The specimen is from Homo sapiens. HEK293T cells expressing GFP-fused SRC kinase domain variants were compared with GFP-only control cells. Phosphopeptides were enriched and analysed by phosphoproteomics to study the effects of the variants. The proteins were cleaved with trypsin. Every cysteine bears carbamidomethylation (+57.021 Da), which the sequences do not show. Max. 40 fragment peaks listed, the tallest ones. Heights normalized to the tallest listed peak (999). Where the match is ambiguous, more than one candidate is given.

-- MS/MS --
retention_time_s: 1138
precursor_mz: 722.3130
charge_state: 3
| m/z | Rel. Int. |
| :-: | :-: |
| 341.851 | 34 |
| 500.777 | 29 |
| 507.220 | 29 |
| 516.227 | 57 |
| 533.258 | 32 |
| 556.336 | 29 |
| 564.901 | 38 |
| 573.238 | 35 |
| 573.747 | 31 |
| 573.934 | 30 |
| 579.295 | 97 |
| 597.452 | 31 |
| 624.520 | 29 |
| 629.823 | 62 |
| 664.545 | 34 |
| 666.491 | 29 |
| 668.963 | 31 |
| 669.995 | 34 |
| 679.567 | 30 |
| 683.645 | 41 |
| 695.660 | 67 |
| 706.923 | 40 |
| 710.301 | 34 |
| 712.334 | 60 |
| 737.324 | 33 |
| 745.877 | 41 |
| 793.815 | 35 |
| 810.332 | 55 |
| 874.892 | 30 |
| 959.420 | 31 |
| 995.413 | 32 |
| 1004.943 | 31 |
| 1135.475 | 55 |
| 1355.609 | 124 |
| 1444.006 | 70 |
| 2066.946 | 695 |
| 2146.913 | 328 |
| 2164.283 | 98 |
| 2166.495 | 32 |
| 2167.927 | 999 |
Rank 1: ASSSGPRS[Phospho]PLDQRS[Phospho]PYGSR 0.45; or AS[Phospho]SSGPRSPLDQRS[Phospho]PYGSR 0.15; or ASS[Phospho]SGPRSPLDQRS[Phospho]PYGSR 0.15; or ASSS[Phospho]GPRSPLDQRS[Phospho]PYGSR 0.10
The doubt is over which residue is modified.
Source protein: Chromodomain-helicase-DNA-binding protein 1 (CHD1, O14646)
Location: 1670-1688
Taxon: Homo sapiens
Ions assigned for the first candidate:
y9^2 573.238
b8-H3PO4 712.334
b14^2 793.815
b16-H3PO4^2 874.892
y17-NH3^2 995.413
b11 1135.475
y11 1355.609